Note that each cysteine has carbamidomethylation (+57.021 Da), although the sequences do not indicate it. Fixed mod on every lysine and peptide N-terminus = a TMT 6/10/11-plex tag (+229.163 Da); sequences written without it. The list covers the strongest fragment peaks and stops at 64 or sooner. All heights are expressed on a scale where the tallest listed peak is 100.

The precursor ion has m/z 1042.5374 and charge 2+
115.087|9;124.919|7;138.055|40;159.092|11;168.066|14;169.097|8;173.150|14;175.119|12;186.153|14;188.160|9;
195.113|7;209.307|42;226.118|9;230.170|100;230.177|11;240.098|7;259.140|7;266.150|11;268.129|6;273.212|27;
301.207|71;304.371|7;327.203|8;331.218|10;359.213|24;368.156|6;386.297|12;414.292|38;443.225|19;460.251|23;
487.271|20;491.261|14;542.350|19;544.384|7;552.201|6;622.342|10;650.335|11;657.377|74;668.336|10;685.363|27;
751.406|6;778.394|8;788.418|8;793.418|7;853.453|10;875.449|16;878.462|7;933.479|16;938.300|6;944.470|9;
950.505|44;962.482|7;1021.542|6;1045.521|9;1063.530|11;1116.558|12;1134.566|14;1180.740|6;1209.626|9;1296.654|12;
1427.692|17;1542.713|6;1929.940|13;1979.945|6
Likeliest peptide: ALQDMSSTAPPAPQPSTR
Estimated probability: 0.99
Competing matches: none
Theoretical neutral mass: 2083.0571 Da
Error: +1.5 ppm
Bonds covered: 13 of 17
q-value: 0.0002
From protein: Phosphatidylinositol 3,4,5-trisphosphate 5-phosphatase 2 (INPPL1, O15357)
Location: 285-302
Labelled peaks:
intact tag: 230.170
b4: 657.377
b1: 301.207
y9: 950.505
b2: 414.292
y6: 685.363
a1: 273.212
y4: 460.251
b3: 542.350
y4-NH3: 443.225
y14: 1427.692
y9-NH3: 933.479
b6: 875.449
internal PPAPQ: 491.261
b9: 1134.566
y13: 1296.654
a2: 386.297
b9-H2O: 1116.558
y1: 175.119
internal APP: 266.150
b8: 1063.530
y6-NH3: 668.336
y8: 853.453
y12: 1209.626
b7-H2O: 944.470
internal PQ: 226.118
b8-H2O: 1045.521
internal AP: 169.097
b5: 788.418
internal PP: 195.113
y2-NH3: 259.140
b7: 962.482
y15: 1542.713
y10: 1021.542

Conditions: The sample was obtained from Homo sapiens. The digestion used trypsin. How were the spectra acquired? On Q Exactive HF, using HCD.